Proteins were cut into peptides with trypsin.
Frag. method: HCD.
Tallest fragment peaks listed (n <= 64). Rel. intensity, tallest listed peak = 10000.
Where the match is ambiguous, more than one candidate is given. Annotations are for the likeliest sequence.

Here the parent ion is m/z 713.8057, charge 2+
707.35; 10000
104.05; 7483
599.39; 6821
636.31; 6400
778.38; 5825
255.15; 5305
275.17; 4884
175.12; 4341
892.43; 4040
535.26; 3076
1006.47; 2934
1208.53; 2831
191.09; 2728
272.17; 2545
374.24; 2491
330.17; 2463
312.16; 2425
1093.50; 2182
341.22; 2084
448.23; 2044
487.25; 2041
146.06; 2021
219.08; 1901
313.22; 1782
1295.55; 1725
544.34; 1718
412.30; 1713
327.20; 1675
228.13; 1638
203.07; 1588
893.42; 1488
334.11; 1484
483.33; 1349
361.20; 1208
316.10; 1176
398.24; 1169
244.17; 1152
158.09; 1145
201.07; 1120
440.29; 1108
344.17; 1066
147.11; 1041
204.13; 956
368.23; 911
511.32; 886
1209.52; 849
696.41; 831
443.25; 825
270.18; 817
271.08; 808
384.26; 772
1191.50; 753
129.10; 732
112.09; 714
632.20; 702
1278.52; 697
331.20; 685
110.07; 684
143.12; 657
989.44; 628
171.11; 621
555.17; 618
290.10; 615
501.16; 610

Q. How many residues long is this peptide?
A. It contains 13 residues.

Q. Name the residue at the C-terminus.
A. The residue is arginine (R).

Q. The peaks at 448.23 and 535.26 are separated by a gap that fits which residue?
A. Gap: 87.03 | Match: serine (S) | Residue mass: 87.03

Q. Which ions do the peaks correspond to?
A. 175.12 y(1), 361.20 y(2), 448.23 y(3), 535.26 y(4), 636.31 y(5), 707.35 y(6), 778.38 y(7), 892.43 y(8), 1006.47 y(9), 1093.50 y(10), 1208.53 y(11), 1295.55 y(12), 219.08 b(2), 334.11 b(3), 158.09 y(1)-17, 344.17 y(2)-17, 989.44 y(9)-17, 1191.50 y(11)-17, 201.07 b(2)-18, 316.10 b(3)-18, 632.20 b(6)-17, 191.09 a(2), 203.07 int(SD), 290.10 int(SDS), 104.05 M immonium, 112.09 R-17 immonium

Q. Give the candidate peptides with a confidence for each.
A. MSDSNNAATSSWR [99%]

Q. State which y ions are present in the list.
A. y1, y2, y3, y4, y5, y6, y7, y8, y9, y10, y11 and y12.

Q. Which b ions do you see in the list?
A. b2 and b3.

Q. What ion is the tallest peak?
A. Assignment for m/z 707.35: y(6), i.e. the last 6 residues (ATSSWR), charge 1+.